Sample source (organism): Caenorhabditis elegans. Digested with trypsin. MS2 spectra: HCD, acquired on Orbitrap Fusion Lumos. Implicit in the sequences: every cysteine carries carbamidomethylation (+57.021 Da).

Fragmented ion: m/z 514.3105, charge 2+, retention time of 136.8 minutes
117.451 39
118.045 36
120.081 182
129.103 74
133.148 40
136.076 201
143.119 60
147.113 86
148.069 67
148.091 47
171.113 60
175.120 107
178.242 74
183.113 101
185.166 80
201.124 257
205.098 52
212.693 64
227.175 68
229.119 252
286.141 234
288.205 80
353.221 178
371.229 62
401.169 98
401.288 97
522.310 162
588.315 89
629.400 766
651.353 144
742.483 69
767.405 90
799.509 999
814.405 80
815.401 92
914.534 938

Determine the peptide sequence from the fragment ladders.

A precursor at m/z 514.3105 with charge 2+ means a neutral mass of 1026.606 Da.

Beginning at water plus a proton (19.018), read the y ions from the C-terminus:
y1 175.120: +156.102 = R
y2 288.205: +113.085 = L/I
y3 401.288: +113.083 = L/I
y5 629.400: +228.112 = perhaps D + L/I, or E + V, or M + P (order unknown)
y6 742.483: +113.083 = L/I
y7 799.509: +57.026 = G
y8 914.534: +115.025 = D
End of the y ladder to MH+: 113.08 = L/I

b ladder, read from the N-terminal end, beginning with a proton (1.007):
b2 229.119: +228.112 = perhaps D + L/I, or E + V, or M + P (order unknown)
b3 286.141: +57.022 = G

From these steps alone: LDGL(228.112 Da)LLR. Any L could be I.

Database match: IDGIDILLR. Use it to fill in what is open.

228.112: DI, 228.111 by calculation
Peptide mass: 1026.607 Da (calculated).

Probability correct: 0.99
Fragment ions: 175.120 y1; 288.205 y2; 401.288 y3; 629.400 y5; 742.483 y6; 799.509 y7; 914.534 y8; 229.119 b2; 286.141 b3; 201.124 a2; 143.119 int GI-CO; 171.113 int GI; 227.175 int IL; 401.169 int DGID